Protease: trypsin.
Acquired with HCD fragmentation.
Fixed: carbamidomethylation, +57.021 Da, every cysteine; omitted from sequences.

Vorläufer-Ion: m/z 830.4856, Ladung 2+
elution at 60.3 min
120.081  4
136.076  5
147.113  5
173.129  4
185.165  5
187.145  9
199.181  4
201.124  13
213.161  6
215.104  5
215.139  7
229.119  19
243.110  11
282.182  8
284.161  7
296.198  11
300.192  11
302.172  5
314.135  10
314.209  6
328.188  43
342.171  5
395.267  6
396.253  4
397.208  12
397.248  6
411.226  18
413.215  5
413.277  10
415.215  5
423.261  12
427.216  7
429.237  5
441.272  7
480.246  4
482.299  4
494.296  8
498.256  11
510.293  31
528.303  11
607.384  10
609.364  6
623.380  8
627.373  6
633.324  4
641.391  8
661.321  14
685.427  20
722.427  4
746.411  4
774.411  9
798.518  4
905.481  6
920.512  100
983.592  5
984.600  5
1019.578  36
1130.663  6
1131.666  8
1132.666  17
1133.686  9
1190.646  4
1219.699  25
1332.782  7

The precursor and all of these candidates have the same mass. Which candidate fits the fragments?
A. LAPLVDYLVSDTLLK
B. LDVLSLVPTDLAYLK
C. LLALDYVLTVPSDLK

Candidate B, LDVLSLVPTDLAYLK. Matches among the b and y ions: 4 for A, 15 for B and 1 for C.

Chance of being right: 0.99
Matched peaks: 136.08 (imm Y); 147.11 (y1); 185.17 (internal VL-CO); 201.12 (a2); 213.16 (internal VL); 215.10 (internal DV); 229.12 (b2); 296.20 (internal LSL-H2O); 300.19 (a3); 314.14 (internal PTD); 314.21 (internal LSL); 328.19 (b3); 397.25 (internal SLVP); 413.28 (a4); 423.26 (y3); 441.27 (b4); 494.30 (y4); 498.26 (internal PTDLA); 510.29 (y9(2+)); 528.30 (b5); 607.38 (y5); 623.38 (b6-H2O); 641.39 (b6); 661.32 (internal PTDLAY); 920.51 (y8); 1019.58 (y9); 1132.67 (y10); 1219.70 (y11); 1332.78 (y12)